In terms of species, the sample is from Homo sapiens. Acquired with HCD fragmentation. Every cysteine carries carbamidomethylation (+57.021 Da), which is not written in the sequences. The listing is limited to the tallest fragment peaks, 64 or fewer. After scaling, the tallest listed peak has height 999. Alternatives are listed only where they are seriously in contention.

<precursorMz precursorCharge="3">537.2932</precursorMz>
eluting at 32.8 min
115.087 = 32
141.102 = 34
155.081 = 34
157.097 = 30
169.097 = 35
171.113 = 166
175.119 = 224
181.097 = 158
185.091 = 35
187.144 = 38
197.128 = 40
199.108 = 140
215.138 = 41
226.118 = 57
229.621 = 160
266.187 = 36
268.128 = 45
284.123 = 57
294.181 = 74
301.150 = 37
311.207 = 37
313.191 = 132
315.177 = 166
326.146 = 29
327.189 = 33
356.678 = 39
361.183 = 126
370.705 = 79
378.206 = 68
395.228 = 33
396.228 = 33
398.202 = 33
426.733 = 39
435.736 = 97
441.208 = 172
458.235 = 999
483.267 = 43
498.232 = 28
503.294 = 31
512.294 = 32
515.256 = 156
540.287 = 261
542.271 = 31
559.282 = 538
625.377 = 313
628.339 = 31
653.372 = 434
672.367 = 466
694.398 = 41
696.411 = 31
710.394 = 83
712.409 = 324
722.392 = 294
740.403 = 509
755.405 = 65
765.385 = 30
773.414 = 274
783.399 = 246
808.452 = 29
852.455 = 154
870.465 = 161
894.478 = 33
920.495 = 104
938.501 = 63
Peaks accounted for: 141.102: internal PA-CO, 155.081: internal PG, 157.097: internal SP-CO, 169.097: internal PA, 171.113: internal GL, 175.119: y1+, 181.097: y3++, 185.091: internal SP, 187.144: internal TL-CO, 197.128: internal TL-H2O, 199.108: internal PT, 215.138: internal TL, 226.118: internal PAG, 229.621: y4++, 284.123: internal PGE, 315.177: b3+, 327.189: b7++, 361.183: y3+, 370.705: b8++, 378.206: y7-H2O++, 426.733: y8-H2O++, 435.736: y8++, 441.208: y4-NH3+, 458.235: y4+, 483.267: b5+, 512.294: a6+, 540.287: b6+, 559.282: y5+, 625.377: a7+, 653.372: b7+, 672.367: y6+, 712.409: a8+, 722.392: b8-H2O+, 740.403: b8+, 755.405: y7-H2O+, 773.414: y7+, 852.455: y8-H2O+, 870.465: y8+, 920.495: b10-H2O+, 938.501: b10+
Sequences that fit:
1. ASRPAGLSPTLTPGER [very high]
Calculated monoisotopic mass: 1608.8584 Da
Bond coverage: 11 of 15
Protein match: Transcription cofactor vestigial-like protein 4 (VGLL4, Q14135)
Residues: 142-157
Organism: Homo sapiens
Neutral mass: 1608.858 Da